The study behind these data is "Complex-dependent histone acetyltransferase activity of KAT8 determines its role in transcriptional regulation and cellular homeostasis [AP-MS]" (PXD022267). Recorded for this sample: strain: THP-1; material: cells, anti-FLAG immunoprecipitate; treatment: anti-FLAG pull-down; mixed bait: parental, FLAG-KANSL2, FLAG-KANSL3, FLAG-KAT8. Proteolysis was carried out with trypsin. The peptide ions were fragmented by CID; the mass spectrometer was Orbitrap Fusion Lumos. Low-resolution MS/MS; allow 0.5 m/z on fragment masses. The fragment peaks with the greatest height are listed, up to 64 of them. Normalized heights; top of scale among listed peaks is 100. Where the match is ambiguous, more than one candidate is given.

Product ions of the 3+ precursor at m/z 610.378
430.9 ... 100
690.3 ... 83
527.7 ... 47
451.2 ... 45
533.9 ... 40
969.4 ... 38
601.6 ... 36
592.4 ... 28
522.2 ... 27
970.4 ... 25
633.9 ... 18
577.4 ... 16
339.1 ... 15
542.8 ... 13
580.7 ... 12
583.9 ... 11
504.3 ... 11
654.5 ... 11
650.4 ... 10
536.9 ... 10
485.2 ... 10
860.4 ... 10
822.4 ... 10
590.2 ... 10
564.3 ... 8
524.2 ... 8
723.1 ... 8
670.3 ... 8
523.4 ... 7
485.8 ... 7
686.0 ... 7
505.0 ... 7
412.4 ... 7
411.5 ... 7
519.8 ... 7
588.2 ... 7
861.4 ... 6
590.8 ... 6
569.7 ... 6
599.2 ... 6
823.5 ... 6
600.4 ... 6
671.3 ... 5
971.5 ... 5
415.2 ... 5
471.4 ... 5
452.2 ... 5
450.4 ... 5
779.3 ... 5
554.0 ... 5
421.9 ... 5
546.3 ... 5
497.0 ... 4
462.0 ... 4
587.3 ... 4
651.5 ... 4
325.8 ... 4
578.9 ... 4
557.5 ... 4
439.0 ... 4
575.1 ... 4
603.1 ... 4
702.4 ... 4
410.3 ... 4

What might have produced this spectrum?
[TMTpro]-GVTFLFPIQAK[TMTpro] (98%)

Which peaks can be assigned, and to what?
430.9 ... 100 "y5++"
690.3 ... 83 "b10++"
527.7 ... 47 "?"
451.2 ... 45 "y1"
533.9 ... 40 "b7++"
969.4 ... 38 "b6"
601.6 ... 36 "?"
592.4 ... 28 "?"
522.2 ... 27 "y2"
970.4 ... 25 "b6 13C"
633.9 ... 18 "?"
577.4 ... 16 "?"
339.1 ... 15 "?"
542.8 ... 13 "?"
580.7 ... 12 "?"
583.9 ... 11 "?"
504.3 ... 11 "y6++ or y2-H2O"
654.5 ... 11 "b9++"
650.4 ... 10 "y3"
536.9 ... 10 "?"
485.2 ... 10 "b6++"
860.4 ... 10 "y5"
822.4 ... 10 "b5"
590.2 ... 10 "b8++"
564.3 ... 8 "?"
524.2 ... 8 "?"
723.1 ... 8 "?"
670.3 ... 8 "?"
523.4 ... 7 "?"
485.8 ... 7 "?"
686.0 ... 7 "?"
505.0 ... 7 "?"
412.4 ... 7 "?"
411.5 ... 7 "?"
519.8 ... 7 "?"
588.2 ... 7 "?"
861.4 ... 6 "y5 13C"
590.8 ... 6 "?"
569.7 ... 6 "?"
599.2 ... 6 "?"
823.5 ... 6 "b5 13C"
600.4 ... 6 "?"
671.3 ... 5 "?"
971.5 ... 5 "?"
415.2 ... 5 "?"
471.4 ... 5 "?"
452.2 ... 5 "y1 13C"
450.4 ... 5 "?"
779.3 ... 5 "?"
554.0 ... 5 "?"
421.9 ... 5 "?"
546.3 ... 5 "?"
497.0 ... 4 "?"
462.0 ... 4 "?"
587.3 ... 4 "?"
651.5 ... 4 "y3 13C"
325.8 ... 4 "?"
578.9 ... 4 "?"
557.5 ... 4 "?"
439.0 ... 4 "?"
575.1 ... 4 "?"
603.1 ... 4 "?"
702.4 ... 4 "?"
410.3 ... 4 "?"

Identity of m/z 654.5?
Ion b9++ is the peak at m/z 654.5: the first 9 residues (GVTFLFPIQ), charge 2+.